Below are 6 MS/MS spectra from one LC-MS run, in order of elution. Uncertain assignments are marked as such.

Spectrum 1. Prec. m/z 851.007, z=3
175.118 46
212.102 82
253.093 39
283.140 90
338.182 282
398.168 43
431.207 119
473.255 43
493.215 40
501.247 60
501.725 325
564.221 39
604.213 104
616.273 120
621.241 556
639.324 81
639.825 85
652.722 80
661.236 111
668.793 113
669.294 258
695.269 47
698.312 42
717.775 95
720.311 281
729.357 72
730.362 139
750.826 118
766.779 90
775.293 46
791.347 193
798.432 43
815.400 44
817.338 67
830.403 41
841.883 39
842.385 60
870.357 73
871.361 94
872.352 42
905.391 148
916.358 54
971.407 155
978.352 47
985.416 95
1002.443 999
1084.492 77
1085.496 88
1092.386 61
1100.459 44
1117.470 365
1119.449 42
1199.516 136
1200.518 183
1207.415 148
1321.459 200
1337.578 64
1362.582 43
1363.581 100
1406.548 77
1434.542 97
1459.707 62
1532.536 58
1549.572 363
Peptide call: LC[+58.0055]RPC[+58.0055]QC[+58.0055]NDNIDPNAVGNC[+58.0055]NR 90%
Fragment matches: 175.118 y1 | 212.102 PN internal | 283.140 PNA internal | 398.168 DPNA internal | 431.207 b3 | 493.215 y9-17^2 | 501.725 y9^2 | 564.221 y4 | 604.213 b9^2 | 621.241 y5 | 652.722 b10-17^2 | 661.236 b10^2 | 717.775 b11^2 | 720.311 y6 | 766.779 b12-17^2 | 775.293 b12^2 | 791.347 y7 | 817.338 b6 | 905.391 y8 | 916.358 b15^2 | 978.352 b7 | 985.416 y9-17 | 1002.443 y9 | 1092.386 b8 | 1117.470 y10 | 1207.415 b9 | 1321.459 b10 | 1406.548 a11 | 1434.542 b11 | 1532.536 b12-17 | 1549.572 b12
Likely also present: SLYHDITGDTSGDYR [z=2] - 338.182 y2 | 501.247 b4 | 616.273 b5 | 698.312 y6 | 729.357 b6 | 830.403 b7 | 870.357 y8 | 971.407 y9 | 1084.492 y10 | 1199.516 y11 | 1362.582 b13

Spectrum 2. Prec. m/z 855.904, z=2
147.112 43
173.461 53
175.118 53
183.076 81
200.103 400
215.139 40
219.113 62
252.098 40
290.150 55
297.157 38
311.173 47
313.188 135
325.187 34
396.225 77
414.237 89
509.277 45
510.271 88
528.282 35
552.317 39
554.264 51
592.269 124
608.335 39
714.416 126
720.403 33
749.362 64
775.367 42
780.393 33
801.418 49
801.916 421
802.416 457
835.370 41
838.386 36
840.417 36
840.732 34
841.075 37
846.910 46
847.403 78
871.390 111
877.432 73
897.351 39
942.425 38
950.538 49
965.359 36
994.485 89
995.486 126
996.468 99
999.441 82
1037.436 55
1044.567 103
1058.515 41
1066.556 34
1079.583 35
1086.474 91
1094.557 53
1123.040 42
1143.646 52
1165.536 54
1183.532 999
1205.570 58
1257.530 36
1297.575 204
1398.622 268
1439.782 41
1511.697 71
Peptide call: AQITNPSGASTEC[+58.0055]FVK 90%
Fragment matches: 147.112 y1 | 183.076 b2-17 | 200.103 b2 | 215.139 IT internal | 313.188 b3 | 396.225 b4-18 | 414.237 b4 | 510.271 b5-18 | 528.282 b5 | 554.264 y4 | 592.269 y11^2 | 840.417 b9 | 846.910 parent-18^2 | 847.403 parent-17^2 | 871.390 y7 | 942.425 y8 | 999.441 y9 | 1086.474 y10 | 1183.532 y11 | 1297.575 y12 | 1398.622 y13 | 1511.697 y14

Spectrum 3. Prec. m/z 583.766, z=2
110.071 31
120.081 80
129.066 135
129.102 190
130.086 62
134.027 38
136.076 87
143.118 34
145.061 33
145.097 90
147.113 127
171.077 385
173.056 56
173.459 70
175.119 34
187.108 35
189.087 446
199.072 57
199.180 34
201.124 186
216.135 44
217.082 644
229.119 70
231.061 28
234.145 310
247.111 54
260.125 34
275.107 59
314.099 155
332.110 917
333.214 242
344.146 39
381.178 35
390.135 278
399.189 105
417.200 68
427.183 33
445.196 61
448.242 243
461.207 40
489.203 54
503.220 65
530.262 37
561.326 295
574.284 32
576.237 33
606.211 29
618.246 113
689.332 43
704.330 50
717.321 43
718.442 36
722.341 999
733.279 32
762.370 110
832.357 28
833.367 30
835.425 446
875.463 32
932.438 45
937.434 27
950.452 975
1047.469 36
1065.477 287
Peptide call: TDDLC[+58.0055]LDVSK 90%
Fragment matches: 129.102 y1-18 | 130.086 y1-17 | 147.113 y1 | 187.108 VS internal | 189.087 a2 | 199.072 b2-18 | 201.124 DL-28 internal | 216.135 y2-18 | 217.082 b2 | 229.119 DL internal | 231.061 DD internal | 234.145 y2 | 247.111 LC[+58.0055]-28 internal | 275.107 LC[+58.0055] internal | 314.099 b3-18 | 332.110 b3 | 333.214 y3 | 344.146 DDL internal | 390.135 DLC[+58.0055] internal | 417.200 a4 | 427.183 b4-18 | 445.196 b4 | 448.242 y4 | 489.203 C[+58.0055]LDV internal | 503.220 DLC[+58.0055]L internal | 561.326 y5 | 606.211 b5 | 704.330 y6-18 | 722.341 y6 | 835.425 y7 | 932.438 y8-18 | 950.452 y8 | 1047.469 y9-18 | 1065.477 y9

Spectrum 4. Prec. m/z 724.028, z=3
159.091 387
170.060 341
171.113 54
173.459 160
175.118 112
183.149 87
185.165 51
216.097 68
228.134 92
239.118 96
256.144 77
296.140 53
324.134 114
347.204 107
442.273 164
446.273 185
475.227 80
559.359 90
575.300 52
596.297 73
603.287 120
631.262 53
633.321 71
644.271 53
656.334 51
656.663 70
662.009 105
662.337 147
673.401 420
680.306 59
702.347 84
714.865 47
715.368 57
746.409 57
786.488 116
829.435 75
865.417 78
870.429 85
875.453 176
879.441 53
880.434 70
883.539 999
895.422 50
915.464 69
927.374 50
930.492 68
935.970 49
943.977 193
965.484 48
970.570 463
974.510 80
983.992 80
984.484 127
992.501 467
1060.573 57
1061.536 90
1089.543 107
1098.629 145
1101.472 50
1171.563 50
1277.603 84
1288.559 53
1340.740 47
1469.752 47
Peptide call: WPGAC[+58.0055]KENQQSPINIVTAR 90%
Fragment matches: 159.091 Imm-W | 175.118 y1 | 216.097 QS internal | 228.134 IN internal | 256.144 a2 | 347.204 y3 | 442.273 y8^2 | 446.273 y4 | 559.359 y5 | 644.271 b11^2 | 662.009 y18^3 | 662.337 y18^3 13C | 673.401 y6 | 786.488 y7 | 883.539 y8 | 915.464 y16^2 | 927.374 b8-17 | 943.977 y17^2 | 970.570 y9 | 983.992 y18-17^2 | 984.484 y18-17^2 13C | 992.501 y18^2 | 1098.629 y10 | 1340.740 y12

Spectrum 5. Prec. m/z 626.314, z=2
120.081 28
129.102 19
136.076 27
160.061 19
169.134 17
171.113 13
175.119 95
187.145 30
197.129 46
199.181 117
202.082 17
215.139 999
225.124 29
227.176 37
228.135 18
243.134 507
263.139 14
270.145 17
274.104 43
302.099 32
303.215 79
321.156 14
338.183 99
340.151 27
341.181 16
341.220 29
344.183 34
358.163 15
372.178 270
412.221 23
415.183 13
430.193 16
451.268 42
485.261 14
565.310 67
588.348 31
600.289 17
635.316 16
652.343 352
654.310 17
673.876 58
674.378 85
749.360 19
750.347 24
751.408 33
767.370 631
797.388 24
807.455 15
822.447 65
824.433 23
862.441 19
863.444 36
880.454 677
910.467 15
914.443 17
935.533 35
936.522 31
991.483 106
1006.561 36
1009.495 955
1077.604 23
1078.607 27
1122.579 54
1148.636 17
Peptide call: KSREEHFYR 80% or EKNLDDKAYR 10%
The fragments do not clearly separate these candidates.
Fragment matches (top candidate): 120.081 Imm-F | 136.076 Imm-Y | 175.119 y1 | 321.156 y2-17 | 338.183 y2 | 485.261 y3 | 749.360 b6-18 | 750.347 b6-17 | 767.370 b6 | 914.443 b7

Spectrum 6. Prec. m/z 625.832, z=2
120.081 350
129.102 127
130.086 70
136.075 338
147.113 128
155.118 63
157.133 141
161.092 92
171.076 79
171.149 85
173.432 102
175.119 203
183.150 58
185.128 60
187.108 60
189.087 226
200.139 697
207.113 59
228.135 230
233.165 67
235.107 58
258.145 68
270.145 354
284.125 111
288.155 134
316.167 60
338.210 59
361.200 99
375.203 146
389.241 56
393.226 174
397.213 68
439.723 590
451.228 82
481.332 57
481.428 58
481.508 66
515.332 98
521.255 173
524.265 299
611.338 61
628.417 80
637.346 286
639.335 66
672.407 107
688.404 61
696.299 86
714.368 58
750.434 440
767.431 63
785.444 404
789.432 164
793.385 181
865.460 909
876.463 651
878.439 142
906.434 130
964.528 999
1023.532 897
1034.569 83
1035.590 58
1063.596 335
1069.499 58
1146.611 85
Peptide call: NLFSC[+58.0055]INLLR 90%
Fragment matches: 120.081 Imm-F | 175.119 y1 | 200.139 a2 | 228.135 b2 | 375.203 b3 | 515.332 y4 | 628.417 y5 | 789.432 y6 | 876.463 y7 | 1023.532 y8
Likely also present: TSVVDLLYWR [z=2] - 189.087 b2 | 288.155 b3 | 361.200 y2 | 524.265 y3 | 637.346 y4 | 750.434 y5 | 865.460 y6 | 964.528 y7 | 1063.596 y8

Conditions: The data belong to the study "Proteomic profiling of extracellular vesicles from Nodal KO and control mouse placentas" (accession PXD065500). Sample from Mus musculus. Sample conditions: material: placental extracellular vesicles; time: embryonic day 10.5; extract: size exclusion chromatography EVs, gel band. Proteolysis was carried out with trypsin. Analysis was carried out on Orbitrap Fusion.